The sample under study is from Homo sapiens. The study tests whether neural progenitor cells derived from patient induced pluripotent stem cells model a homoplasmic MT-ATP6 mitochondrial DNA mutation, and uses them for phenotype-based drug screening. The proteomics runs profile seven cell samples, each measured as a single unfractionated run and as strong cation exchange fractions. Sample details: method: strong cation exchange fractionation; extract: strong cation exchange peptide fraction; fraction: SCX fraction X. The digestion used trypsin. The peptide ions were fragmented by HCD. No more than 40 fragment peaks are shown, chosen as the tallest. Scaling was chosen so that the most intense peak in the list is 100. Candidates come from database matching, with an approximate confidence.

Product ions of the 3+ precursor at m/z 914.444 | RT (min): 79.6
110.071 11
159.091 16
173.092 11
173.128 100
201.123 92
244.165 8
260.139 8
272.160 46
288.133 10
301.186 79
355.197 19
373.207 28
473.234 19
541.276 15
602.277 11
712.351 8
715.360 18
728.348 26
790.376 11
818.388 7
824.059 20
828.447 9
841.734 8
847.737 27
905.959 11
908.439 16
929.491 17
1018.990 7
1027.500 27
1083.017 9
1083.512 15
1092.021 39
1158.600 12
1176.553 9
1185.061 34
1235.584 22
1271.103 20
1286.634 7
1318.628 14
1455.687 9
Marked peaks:
244.165 y2 +PK
301.186 y3 +G
473.234 y5 +GD
602.277 y6 +E
715.360 y7 +L
828.447 y8 +L
929.491 y9 +T
1158.600 y11 +TQ
1318.628 y12 +C[Carbamidomethyl]
1455.687 y13 +H
728.348 y13(2+)
905.959 y16(2+) +NKI
1027.500 y18(2+) +NE
1092.021 y19(2+) +E
1185.061 y20(2+) +W
1235.584 y21(2+) +T
824.059 y21(3+)
1271.103 y22(2+) +A
847.737 y22(3+)
201.123 b2 +SL
272.160 b3 +A
373.207 b4 +T
1286.634 b11
712.351 b12(2+) +H
1018.990 y18-NH3(2+)
1083.017 y19-H2O(2+)
1083.512 y19-NH3(2+)
1176.553 y20-NH3(2+)
355.197 b4-H2O
541.276 b5-H2O
173.128 a2
908.439 precursor-H2O(3+)
173.092 internal-AT
260.139 internal-TW-CO
288.133 internal-TW
110.071 imm. H
159.091 imm. W
Peptide call: SLATWENENKIHC[Carbamidomethyl]TQTLLEGDGPK [0.99]
Theoretical neutral mass: 2740.3126 Da; Matched intensity: 97%; Organism: Homo sapiens; Observed mass: 2740.310 Da; Order not shown by the fragments: S1-L2, N7-E8, N9-I11, T14-Q15, G20-D21, P23-K24